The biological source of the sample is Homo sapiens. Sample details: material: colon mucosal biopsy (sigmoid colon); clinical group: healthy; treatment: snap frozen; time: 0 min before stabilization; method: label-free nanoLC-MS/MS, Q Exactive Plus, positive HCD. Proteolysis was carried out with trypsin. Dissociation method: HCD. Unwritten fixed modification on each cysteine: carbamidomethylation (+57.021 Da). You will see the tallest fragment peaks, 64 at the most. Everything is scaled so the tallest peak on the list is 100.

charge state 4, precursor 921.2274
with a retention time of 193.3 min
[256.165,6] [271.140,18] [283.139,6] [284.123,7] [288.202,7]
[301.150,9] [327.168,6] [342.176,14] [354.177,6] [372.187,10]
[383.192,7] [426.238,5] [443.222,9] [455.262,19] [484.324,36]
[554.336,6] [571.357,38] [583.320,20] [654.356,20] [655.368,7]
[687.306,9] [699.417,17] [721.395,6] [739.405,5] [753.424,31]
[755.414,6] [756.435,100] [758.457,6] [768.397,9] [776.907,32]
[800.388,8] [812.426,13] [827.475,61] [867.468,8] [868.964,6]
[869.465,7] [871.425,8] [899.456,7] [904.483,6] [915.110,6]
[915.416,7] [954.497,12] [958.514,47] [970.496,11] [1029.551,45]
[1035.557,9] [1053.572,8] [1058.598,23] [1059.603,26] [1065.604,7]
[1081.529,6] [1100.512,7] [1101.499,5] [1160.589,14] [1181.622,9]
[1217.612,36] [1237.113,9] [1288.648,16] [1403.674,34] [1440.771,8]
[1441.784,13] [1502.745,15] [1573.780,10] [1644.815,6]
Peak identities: y2 +LR 288.202, y4 +PV 484.324, y5 +S 571.357, y6 +Q 699.417, y7 +G 756.435, y8 +A 827.475, y9 +M 958.514, y10 +A 1029.551, y11 +M 1160.589, y12 +G 1217.612, y13 +A 1288.648, y14 +D 1403.674, y15 +V 1502.745, y16 +A 1573.780, y17 +A 1644.815, b3 +AQA 271.140, b4 +A 342.176, b5 +L 455.262, b6 +Q 583.320, b7 +A 654.356, b8 +V 753.424, b9 +N 867.468, b10 +S 954.497, b11 +V 1053.572, b12 +Q 1181.622, y7-NH3 739.405, b11-H2O 1035.557, int. AAL 256.165, int. VNS-H2O 283.139, int. VNS 301.150, int. AVNS 372.187
Interpretation: AQAALQAVNSVQSGNLALAASAAAVDAGMAMAGQSPVLR selected as M+1
Match probability: 0.90
Formula: C154H262N48O52S2
Calculated monoisotopic mass: 3679.8774 Da
Source protein: Polypyrimidine tract-binding protein 1 (PTBP1, P26599)
Location: 147-185
Species: Homo sapiens
Stretches of unproven order: A1-A3, S13-A22, P36-V37, L38-R39